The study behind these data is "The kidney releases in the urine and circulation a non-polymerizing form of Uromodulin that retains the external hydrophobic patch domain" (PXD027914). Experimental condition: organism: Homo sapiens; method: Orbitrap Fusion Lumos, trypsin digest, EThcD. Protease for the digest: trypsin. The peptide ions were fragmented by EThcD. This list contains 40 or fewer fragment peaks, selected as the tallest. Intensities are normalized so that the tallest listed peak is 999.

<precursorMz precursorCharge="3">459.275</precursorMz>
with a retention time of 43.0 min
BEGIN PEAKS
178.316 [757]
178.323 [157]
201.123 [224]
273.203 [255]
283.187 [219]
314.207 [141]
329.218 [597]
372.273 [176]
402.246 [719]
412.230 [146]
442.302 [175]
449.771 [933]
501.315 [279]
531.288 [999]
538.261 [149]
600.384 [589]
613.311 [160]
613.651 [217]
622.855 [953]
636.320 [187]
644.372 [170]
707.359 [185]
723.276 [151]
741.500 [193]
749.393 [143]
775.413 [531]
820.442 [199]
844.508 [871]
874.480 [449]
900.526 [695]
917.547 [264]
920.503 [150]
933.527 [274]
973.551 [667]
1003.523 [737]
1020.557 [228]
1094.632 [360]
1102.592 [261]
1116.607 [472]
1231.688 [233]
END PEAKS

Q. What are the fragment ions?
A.
m/z 741.500: z7
m/z 1094.632: z10 +EHS
m/z 1231.688: z11 +H
m/z 1003.523: b9
m/z 1116.607: b10 +L
m/z 283.187: c2 +KH
m/z 412.230: c3 +E
m/z 636.320: c5 +HS
m/z 707.359: c6 +A
m/z 820.442: c7 +L
m/z 933.527: c8 +L
m/z 1020.557: c9 +S
m/z 442.302: y4-H2O
m/z 314.207: internal LLS

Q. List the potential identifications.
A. KHEHSALLSLLK
Match confidence: 99%
Not ruled out: none found

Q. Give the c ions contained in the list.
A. c2, c3, c5, c6, c7, c8 and c9.

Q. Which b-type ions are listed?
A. b9 and b10.

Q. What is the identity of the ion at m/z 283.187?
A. The ion at m/z 283.187 is c2, corresponding to the first 2 residues (KH), charge 1+.